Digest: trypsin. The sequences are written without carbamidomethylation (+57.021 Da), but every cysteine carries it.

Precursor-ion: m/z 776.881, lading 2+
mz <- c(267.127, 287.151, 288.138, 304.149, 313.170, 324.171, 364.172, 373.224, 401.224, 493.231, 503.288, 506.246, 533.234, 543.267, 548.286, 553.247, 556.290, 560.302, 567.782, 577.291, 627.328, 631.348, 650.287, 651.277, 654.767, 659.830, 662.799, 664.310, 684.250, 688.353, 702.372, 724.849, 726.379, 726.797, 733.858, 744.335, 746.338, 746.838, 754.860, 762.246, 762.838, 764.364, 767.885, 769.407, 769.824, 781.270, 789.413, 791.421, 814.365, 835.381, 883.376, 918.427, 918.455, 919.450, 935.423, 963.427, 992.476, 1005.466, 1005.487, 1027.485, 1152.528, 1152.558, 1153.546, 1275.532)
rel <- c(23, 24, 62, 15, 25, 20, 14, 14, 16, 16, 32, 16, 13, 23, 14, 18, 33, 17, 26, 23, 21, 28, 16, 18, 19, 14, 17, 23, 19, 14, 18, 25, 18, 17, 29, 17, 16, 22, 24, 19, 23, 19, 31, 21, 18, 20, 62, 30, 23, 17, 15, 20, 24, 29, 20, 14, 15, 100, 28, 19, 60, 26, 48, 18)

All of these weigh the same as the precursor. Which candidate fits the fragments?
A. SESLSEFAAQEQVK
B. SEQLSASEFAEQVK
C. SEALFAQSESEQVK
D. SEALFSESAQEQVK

Chosen: D (SEALFSESAQEQVK). Tally of matched b and y ions: 3 for A, 1 for B, 4 for C and 7 for D.

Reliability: firm
Labelled peaks: 503.288 is y4, 567.782 is y10-H2O^2, 631.348 is y5, 702.372 is y6, 724.849 is y13-NH3^2, 746.338 is b7-H2O, 789.413 is y7, 918.455 is y8, 1005.487 is y9, 1152.558 is y10